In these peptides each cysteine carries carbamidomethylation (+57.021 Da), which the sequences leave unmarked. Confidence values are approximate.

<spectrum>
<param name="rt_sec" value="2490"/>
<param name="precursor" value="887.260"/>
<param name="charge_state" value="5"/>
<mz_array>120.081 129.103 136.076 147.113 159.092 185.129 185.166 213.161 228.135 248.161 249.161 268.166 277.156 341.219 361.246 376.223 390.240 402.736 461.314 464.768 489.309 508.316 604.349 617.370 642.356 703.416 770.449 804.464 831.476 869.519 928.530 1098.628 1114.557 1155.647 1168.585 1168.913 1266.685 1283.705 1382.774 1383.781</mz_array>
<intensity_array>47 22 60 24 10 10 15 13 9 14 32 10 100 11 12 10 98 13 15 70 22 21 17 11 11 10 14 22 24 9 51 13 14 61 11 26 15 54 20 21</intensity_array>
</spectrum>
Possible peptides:
* (ac)-WPIAHQWPQGPSAVDAAFSWEEKLYLVQGTQVYVFLTK	0.90
Modifications: acetylation on the N-terminus; Calculated monoisotopic mass: 4431.2368 Da; Bond coverage: 10 of 37; Protein: Hemopexin (HPX, P02790); Organism: Homo sapiens; Order not shown by the fragments: W1-L26, T30-Q31, Y33-V34
Interpreted peaks: Imm-F at 120.081, y1-H2O at 129.103, Imm-Y at 136.076, y1 at 147.113, Imm-W at 159.092, y2 at 248.161, int LVQ at 341.219, y3 at 361.246, int YLV at 376.223, int LYL at 390.240, int LYLV at 489.309, y4 at 508.316, y11 2+ at 642.356, y6 at 770.449, y7 at 869.519, y9 at 1098.628, y10 at 1155.647, b9-H2O at 1168.585, y11-NH3 at 1266.685, y11 at 1283.705, y12 at 1382.774, y12 13C at 1383.781

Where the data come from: The sample derives from Homo sapiens. MS2 fragmentation method: HCD.